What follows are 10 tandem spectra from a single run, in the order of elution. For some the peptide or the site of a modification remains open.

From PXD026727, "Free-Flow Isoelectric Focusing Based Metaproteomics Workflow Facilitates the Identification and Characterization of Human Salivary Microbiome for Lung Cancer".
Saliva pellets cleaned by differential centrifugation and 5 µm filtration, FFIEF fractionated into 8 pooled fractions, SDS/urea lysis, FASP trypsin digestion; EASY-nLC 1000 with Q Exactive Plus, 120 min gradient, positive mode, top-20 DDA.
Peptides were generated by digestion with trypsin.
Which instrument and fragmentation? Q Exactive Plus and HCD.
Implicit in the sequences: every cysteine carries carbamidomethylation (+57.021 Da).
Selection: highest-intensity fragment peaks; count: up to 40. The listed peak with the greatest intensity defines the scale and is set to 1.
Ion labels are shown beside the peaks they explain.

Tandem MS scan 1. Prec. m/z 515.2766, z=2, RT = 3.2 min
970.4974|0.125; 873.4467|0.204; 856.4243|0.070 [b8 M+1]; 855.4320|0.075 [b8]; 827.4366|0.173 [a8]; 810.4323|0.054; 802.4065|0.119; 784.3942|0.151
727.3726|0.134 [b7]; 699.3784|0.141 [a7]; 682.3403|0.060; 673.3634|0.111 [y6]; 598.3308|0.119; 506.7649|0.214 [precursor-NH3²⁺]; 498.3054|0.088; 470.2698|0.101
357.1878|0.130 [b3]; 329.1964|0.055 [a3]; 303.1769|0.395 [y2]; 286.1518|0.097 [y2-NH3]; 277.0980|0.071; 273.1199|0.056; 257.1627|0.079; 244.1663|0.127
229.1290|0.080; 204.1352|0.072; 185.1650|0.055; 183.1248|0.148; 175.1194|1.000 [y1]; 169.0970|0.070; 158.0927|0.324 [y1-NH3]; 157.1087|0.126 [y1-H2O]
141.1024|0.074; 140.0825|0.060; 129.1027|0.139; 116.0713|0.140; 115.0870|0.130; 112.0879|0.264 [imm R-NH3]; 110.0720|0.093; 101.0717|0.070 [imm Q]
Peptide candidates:
1) AERAALDQR [moderate]
Precursor neutral mass: 1028.539 Da

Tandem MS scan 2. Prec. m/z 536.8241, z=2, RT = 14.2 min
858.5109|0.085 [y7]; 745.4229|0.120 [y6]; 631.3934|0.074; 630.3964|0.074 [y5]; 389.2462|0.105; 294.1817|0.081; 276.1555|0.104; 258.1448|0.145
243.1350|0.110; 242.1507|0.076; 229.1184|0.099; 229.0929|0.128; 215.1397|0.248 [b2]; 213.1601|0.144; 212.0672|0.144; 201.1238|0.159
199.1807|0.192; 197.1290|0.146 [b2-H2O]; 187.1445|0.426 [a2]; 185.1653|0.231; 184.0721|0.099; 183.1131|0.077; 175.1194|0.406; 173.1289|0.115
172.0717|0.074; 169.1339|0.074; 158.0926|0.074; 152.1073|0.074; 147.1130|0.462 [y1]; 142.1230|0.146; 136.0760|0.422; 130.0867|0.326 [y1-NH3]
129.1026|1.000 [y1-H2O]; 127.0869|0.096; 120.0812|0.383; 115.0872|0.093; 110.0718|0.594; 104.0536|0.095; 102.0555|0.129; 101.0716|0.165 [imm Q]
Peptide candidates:
1) LTLDIQNKK [strong]
Modifications: none; Chemical formula: C47H85N13O15; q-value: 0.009; Precursor neutral mass: 1071.634 Da

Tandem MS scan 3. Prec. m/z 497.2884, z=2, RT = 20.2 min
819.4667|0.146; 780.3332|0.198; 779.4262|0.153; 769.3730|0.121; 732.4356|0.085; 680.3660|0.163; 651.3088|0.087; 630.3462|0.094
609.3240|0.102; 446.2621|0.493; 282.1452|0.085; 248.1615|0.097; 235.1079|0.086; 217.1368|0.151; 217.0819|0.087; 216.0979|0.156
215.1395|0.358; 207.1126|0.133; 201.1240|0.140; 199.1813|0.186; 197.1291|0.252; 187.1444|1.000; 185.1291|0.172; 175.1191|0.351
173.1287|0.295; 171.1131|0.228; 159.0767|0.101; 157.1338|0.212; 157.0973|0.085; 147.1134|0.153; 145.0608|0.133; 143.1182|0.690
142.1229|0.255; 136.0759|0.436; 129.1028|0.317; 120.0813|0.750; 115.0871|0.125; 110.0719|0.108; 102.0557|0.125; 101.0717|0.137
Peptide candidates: unknown
Precursor neutral mass: 992.562 Da

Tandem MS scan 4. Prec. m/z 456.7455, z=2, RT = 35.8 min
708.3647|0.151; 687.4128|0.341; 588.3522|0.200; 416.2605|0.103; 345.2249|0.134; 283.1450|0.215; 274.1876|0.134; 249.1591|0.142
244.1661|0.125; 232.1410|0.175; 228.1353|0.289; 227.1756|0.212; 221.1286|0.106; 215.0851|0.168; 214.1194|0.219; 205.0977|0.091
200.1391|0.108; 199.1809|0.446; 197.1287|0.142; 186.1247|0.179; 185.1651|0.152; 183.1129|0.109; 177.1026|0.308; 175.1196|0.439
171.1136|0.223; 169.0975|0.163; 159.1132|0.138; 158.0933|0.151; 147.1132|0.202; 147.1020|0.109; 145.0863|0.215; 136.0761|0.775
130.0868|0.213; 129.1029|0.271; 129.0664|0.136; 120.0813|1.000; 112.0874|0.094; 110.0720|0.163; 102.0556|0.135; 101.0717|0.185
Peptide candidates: not identified
Precursor neutral mass: 911.476 Da

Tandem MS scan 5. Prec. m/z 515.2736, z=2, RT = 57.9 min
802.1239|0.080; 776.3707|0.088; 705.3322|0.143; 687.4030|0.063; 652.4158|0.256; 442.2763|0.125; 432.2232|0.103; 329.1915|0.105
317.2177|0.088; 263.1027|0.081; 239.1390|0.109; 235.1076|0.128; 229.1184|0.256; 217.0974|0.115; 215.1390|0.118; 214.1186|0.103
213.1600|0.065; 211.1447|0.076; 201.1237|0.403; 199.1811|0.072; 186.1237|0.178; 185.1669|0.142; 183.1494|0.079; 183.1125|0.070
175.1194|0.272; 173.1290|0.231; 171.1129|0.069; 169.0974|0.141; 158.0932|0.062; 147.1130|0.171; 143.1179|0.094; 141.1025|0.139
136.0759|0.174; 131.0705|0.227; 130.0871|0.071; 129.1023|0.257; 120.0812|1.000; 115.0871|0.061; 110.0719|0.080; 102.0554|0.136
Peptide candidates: unassigned
Precursor neutral mass: 1028.533 Da

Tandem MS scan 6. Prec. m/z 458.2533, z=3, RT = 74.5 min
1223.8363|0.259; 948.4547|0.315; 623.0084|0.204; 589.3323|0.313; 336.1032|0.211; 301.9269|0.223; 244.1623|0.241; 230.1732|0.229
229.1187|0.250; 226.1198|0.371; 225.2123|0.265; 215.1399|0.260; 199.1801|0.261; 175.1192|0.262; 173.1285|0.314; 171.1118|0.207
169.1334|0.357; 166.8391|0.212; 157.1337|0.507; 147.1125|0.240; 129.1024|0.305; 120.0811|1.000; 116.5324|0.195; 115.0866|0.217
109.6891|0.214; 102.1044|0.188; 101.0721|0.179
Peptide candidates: not identified
Precursor neutral mass: 1371.738 Da

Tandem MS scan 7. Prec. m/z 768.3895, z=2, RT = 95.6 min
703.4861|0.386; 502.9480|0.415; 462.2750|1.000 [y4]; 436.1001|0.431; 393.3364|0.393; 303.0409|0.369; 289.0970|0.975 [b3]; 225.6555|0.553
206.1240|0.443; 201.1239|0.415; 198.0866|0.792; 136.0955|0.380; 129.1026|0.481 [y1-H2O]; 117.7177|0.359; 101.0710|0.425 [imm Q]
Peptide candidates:
1) GCALQCAILSPAFK [weak]
Precursor neutral mass: 1534.764 Da

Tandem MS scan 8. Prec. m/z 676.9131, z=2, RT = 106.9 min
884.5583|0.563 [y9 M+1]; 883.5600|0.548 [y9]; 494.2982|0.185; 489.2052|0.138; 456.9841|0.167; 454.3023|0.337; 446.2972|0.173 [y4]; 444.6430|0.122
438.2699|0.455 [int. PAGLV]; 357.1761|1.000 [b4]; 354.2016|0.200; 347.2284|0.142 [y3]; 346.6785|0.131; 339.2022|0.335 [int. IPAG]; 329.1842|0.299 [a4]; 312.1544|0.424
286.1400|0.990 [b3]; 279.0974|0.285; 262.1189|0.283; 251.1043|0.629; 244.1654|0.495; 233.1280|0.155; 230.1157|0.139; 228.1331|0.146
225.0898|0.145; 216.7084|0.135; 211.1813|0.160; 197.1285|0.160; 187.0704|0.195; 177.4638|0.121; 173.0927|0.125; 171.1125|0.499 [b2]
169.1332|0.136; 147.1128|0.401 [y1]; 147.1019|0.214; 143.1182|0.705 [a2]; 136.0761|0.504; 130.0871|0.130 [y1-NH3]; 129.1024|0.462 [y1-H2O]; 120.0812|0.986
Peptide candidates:
1) GIDAIPAGLVVTVK [strong]
Modifications: none; Chemical formula: C62H109N15O18; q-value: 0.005; Precursor neutral mass: 1351.812 Da

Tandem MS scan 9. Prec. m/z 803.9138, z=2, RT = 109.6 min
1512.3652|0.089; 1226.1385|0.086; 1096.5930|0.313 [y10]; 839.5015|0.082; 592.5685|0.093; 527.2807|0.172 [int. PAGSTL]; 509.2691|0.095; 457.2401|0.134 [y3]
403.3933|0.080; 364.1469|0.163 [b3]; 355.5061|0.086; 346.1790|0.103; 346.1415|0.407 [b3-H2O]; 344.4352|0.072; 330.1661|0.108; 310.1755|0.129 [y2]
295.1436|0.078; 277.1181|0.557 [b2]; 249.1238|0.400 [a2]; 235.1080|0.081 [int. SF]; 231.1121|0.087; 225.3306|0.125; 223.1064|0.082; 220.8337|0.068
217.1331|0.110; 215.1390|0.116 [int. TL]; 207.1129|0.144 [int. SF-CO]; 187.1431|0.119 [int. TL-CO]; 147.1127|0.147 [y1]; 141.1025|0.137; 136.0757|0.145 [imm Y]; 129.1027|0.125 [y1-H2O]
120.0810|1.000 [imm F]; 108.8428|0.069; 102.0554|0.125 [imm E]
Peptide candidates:
1) FESFPAGSTLIFYK [strong]
Modifications: none; Chemical formula: C79H111N15O21; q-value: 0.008; Precursor neutral mass: 1605.813 Da

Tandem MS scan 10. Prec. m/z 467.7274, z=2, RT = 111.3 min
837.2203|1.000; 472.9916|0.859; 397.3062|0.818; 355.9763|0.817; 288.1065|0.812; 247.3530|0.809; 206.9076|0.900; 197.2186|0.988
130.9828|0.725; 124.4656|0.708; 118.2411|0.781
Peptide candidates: unassigned
Precursor neutral mass: 933.440 Da